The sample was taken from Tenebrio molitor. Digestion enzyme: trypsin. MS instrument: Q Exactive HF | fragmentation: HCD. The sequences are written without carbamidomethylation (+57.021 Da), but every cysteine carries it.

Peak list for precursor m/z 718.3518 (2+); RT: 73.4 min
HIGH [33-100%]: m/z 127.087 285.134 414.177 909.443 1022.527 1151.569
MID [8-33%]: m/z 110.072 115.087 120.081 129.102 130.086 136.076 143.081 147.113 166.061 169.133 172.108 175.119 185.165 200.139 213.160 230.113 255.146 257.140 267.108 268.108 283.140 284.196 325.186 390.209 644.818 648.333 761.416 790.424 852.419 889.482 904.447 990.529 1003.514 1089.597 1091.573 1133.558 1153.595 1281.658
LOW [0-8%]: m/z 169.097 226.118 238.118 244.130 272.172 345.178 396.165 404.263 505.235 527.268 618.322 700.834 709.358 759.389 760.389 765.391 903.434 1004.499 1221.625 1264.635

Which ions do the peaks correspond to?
{"110.072": "imm H", "120.081": "imm F", "175.119": "y1", "257.140": "a2", "267.108": "int HE", "285.134": "b2", "390.209": "y3", "396.165": "b3-H2O", "414.177": "b3", "505.235": "y4", "618.322": "y5", "644.818": "y11(2+)", "765.391": "y6", "852.419": "y7", "909.443": "y8", "1022.527": "y9", "1133.558": "y10-H2O", "1151.569": "y10"}

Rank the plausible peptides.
{"FHELGSFLDNTR": "99%"}

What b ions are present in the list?
b2 and b3.

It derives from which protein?
Uncharacterized protein (GEV33_006530, A0A8J6LJR7), residues 190 to 201.

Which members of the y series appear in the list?
y1, y3, y4, y5, y6, y7, y8, y9, y10 and y11.

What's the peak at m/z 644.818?
The ion y11(2+) gives the peak at m/z 644.818; it corresponds to the last 11 residues (HELGSFLDNTR), charge 2+.